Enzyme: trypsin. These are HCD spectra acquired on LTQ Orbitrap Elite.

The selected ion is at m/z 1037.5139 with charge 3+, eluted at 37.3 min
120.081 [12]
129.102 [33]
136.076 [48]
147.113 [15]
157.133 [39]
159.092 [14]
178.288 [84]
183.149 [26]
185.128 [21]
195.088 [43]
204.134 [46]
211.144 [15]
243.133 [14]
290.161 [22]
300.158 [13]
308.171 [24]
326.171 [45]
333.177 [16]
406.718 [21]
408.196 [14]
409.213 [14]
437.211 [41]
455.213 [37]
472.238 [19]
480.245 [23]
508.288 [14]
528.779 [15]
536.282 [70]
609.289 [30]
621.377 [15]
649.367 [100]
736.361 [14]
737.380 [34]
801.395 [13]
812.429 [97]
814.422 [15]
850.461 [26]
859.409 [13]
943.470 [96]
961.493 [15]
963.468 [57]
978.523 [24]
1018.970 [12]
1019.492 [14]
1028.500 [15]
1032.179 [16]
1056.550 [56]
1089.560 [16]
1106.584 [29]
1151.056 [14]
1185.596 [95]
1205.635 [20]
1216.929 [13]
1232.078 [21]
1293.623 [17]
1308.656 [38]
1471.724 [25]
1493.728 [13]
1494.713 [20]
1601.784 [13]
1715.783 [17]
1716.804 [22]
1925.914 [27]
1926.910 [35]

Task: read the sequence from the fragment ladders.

The precursor at m/z 1037.5139 with charge 3+ has a neutral mass of 3109.520 Da.

Series: y; read from: C-terminus; start: water plus a proton (19.018):
y1 147.113: +128.095 = K
y2 204.134: +57.021 = G
y3 333.177: +129.043 = E
y4 480.245: +147.068 = F
y5 609.289: +129.044 = E
y6 737.380: +128.091 = K
y7 850.461: +113.081 = L/I
y8 978.523: +128.062 = Q
y9 1106.584: +128.061 = Q
y11 1308.656: +202.072 = possibly A + M, or D + S (order not shown)
y12 1471.724: +163.068 = Y
y14 1715.783: +244.059 = possibly D + E (order not shown)
y16 1925.914: +210.131 = possibly L/I + P (order not shown)
Difference between MH+ and the last y ion: 1184.61 = residues left unassigned

Here is the b series, read from the N-terminus and starting from a proton (1.007):
b2 195.088: +194.081 = possibly G + H (order not shown)
b3 308.171: +113.083 = L/I
b4 437.211: +129.040 = E
b5 536.282: +99.071 = V
b6 649.367: +113.085 = L/I
b7 812.429: +163.062 = Y
b8 943.470: +131.041 = M
b9 1056.550: +113.080 = L/I
b10 1185.596: +129.046 = E

These steps get as far as {194.081}LEVLYMLE{210.131}{244.059}Y{202.072}QQLKEFEGK, leaving the gaps open. Mass does not tell L from I, so L stands for either.

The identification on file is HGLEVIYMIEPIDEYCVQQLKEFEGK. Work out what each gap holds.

HG accounts for the 194.081 gap (calc. 194.080).
PI accounts for the 210.131 gap (calc. 210.137).
DE accounts for the 244.059 gap (calc. 244.070).
CV accounts for the 202.072 gap (calc. 202.078).
Calculated mass 3109.514 Da; observed 3109.520 Da.

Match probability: 99%
Assignments: 649.37: b(6); 812.43: b(7); 943.47: b(8); 1185.60: b(10); 536.28: b(5); 963.47: y(16)^2+; 1056.55: b(9); 136.08: immonium Y; 204.13: y(2); 326.17: internal PID; 195.09: b(2); 437.21: b(4); 1308.66: y(11); 455.21: internal EPID; 1926.91: y(16) isotope; 737.38: y(6); 129.10: y(1)-H2O; 609.29: y(5); 1106.58: y(9); 1925.91: y(16); 850.46: y(7); 183.15: internal PI-CO; 1471.72: y(12); 978.52: y(8); 308.17: b(3); 480.25: y(4); 290.16: b(3)-H2O; 406.72: b(7)^2+; 472.24: b(8)^2+; 1715.78: y(14); 333.18: y(3); 1089.56: y(9)-NH3; 211.14: internal PI; 147.11: y(1); 528.78: b(9)^2+; 961.49: y(8)-NH3; 243.13: internal LE; 508.29: a(5); 408.20: internal IYM; 736.36: y(12)^2+; 120.08: immonium F